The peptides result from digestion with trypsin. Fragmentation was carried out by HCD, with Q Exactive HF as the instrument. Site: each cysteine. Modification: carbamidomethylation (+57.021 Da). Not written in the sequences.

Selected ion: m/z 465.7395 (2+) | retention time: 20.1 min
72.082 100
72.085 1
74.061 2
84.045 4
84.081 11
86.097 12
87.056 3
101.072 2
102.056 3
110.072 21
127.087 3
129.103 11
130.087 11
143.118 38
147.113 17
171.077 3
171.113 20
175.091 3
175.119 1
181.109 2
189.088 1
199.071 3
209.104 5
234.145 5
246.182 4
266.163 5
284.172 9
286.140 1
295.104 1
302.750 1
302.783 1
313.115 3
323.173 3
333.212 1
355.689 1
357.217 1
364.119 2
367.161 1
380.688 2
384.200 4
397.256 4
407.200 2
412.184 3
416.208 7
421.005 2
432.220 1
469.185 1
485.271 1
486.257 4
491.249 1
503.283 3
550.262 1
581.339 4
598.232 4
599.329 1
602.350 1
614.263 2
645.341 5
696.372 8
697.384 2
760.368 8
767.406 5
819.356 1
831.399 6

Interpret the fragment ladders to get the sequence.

Precursor m/z 465.7395, charge 2+, neutral mass 929.464 Da.

For the y series, read from the C-terminus and start from water plus a proton (19.018):
y1 147.113: +128.095 = K
y2 284.172: +137.059 = H
y3 397.256: +113.084 = L/I
y5 645.341: +248.085 = a gap, perhaps M(+15.99) + T
y6 760.368: +115.027 = D
y7 831.399: +71.031 = A
Taking the last y ion from MH+ leaves 99.07 = V

b fragments, read from the N-terminus, starting with one proton (1.007):
b2 171.113: +170.106 = a gap, perhaps A + V, or G + L/I
b3 286.140: +115.027 = D

Result: VAD[248.085]LHK, incomplete where a mass is shown. L = Leu or Ile.

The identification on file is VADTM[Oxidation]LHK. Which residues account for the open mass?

The gap of 248.085 is TM[Oxidation], calculated 248.083.
The whole peptide comes to 929.464 Da, against 929.464 measured.

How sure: 0.99
Peak identities: {"imm. V": 72.082, "imm. T": 74.061, "imm. K-NH3": 84.081, "imm. L/I": 86.097, "imm. H": 110.072, "y_1-H2O": 129.103, "y_1-NH3": 130.087, "a_2": 143.118, "y_1": 147.113, "b_2": 171.113, "y_2-H2O": 266.163, "y_2": 284.172, "b_3": 286.140, "y_5^2": 323.173, "internal-DTM[Oxidation]": 364.119, "y_6^2": 380.688, "y_3": 397.256, "y_7-H2O^2": 407.200, "y_7^2": 416.208, "y_5-CH4SO": 581.339, "y_5": 645.341, "y_6-CH4SO": 696.372, "y_6": 760.368, "y_7-CH4SO": 767.406, "y_7": 831.399}